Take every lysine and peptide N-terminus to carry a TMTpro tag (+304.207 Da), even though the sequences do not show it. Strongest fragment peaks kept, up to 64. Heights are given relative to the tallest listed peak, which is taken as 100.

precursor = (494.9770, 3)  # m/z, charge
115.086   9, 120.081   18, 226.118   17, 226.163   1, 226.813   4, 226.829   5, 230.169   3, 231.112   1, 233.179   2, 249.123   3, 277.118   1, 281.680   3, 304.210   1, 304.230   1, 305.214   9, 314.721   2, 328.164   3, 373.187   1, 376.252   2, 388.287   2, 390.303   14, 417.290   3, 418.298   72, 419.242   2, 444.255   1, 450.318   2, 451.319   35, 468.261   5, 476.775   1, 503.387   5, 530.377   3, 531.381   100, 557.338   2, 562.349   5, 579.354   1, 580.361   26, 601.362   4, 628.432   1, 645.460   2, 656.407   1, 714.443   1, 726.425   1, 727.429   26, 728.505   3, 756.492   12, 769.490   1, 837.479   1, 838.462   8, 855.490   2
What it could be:
  IIPQFEK: very high
Modified residues: only the fixed ones
Elemental formula: C58[13C]14H117N11[15N]4O17
Bond coverage: 6 of 6
Protein match: Peptidase, M16 family (Bd1078, Q6MNZ4)
Protein's organism: Bdellovibrio bacteriovorus
Measured neutral mass: 1481.909 Da
Stretches of unproven order: none
Ion assignments:
115.086   9 <n/a>, 120.081   18 <immonium F>, 226.118   17 <int(PQ)>, 226.163   1 <y1(2+)>, 226.813   4 <n/a>, 226.829   5 <n/a>, 230.169   3 <n/a>, 231.112   1 <n/a>, 233.179   2 <n/a>, 249.123   3 <int(FE-CO)>, 277.118   1 <int(FE)>, 281.680   3 <y2-H2O(2+)>, 304.210   1 <n/a>, 304.230   1 <n/a>, 305.214   9 <cleaved tag>, 314.721   2 <n/a>, 328.164   3 <n/a>, 373.187   1 <int(PQF)>, 376.252   2 <n/a>, 388.287   2 <n/a>, 390.303   14 <a1>, 417.290   3 <n/a>, 418.298   72 <b1>, 419.242   2 <y4-H2O(2+)>, 444.255   1 <n/a>, 450.318   2 <n/a>, 451.319   35 <y1>, 468.261   5 <y5-NH3(2+)>, 476.775   1 <y5(2+)>, 503.387   5 <a2>, 530.377   3 <n/a>, 531.381   100 <b2>, 557.338   2 <n/a>, 562.349   5 <y2-H2O>, 579.354   1 <n/a>, 580.361   26 <y2>, 601.362   4 <n/a>, 628.432   1 <b3>, 645.460   2 <n/a>, 656.407   1 <n/a>, 714.443   1 <n/a>, 726.425   1 <n/a>, 727.429   26 <y3>, 728.505   3 <n/a>, 756.492   12 <b4>, 769.490   1 <n/a>, 837.479   1 <y4-H2O>, 838.462   8 <y4-NH3>, 855.490   2 <y4>

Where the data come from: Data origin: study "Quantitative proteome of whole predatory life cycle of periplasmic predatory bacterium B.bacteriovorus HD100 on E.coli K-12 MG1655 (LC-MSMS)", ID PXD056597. The material is from Bdellovibrio bacteriovorus HD100. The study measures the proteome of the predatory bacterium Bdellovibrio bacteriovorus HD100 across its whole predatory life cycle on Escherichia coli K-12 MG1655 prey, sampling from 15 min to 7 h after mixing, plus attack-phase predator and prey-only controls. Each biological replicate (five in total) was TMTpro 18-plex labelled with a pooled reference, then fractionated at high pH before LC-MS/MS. Sample details: strain: HD100 and K-12 MG1655; material: cell pellet; genotype: wild type; medium: Ca/HEPES buffer. Digestion protease: trypsin. Data were collected on Orbitrap Fusion Lumos.